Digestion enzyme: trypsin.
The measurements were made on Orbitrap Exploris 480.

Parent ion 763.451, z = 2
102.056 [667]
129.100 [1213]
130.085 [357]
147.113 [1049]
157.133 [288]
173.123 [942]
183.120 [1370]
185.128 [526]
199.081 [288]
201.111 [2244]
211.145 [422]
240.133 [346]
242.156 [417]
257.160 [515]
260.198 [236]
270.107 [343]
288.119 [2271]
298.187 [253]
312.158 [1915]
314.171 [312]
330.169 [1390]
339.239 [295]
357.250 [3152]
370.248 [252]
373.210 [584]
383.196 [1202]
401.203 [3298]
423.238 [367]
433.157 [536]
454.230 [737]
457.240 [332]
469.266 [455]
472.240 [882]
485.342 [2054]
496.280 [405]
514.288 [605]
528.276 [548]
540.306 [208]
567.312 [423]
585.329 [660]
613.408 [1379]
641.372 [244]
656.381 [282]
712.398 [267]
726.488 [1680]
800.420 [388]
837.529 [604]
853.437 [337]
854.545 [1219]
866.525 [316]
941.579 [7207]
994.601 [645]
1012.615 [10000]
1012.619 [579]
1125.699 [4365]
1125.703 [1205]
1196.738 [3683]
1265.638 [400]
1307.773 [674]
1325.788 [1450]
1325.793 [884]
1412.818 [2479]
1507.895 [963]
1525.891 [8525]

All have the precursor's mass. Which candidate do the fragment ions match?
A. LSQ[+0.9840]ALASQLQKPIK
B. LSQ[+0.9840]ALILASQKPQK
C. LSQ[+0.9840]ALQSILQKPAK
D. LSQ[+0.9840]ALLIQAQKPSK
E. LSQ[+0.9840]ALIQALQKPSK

A fits best.

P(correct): 99%
Assignments: y1-NH3 = 130.085, y1 = 147.113, internal AL-CO = 157.133, internal AL = 185.128, internal PI = 211.145, internal QK = 257.160, y2 = 260.198, internal SQ[+0.9840]A-H2O = 270.107, internal SQ[+0.9840]A = 288.119, b3-H2O = 312.158, internal Q[+0.9840]AL = 314.171, b3 = 330.169, y3-H2O = 339.239, y3 = 357.250, internal LQK = 370.248, a4 = 373.210, b4-H2O = 383.196, b4 = 401.203, internal SQLQ = 457.240, y4 = 485.342, b5-H2O = 496.280, b5 = 514.288, b6-H2O = 567.312, b6 = 585.329, y5 = 613.408, y6 = 726.488, b8 = 800.420, y7-NH3 = 837.529, y7 = 854.545, y8 = 941.579, y9-H2O = 994.601, y9 = 1012.615, y10 = 1125.699, y11 = 1196.738, y12-H2O = 1307.773, y12 = 1325.788, y13 = 1412.818, parent = 1525.891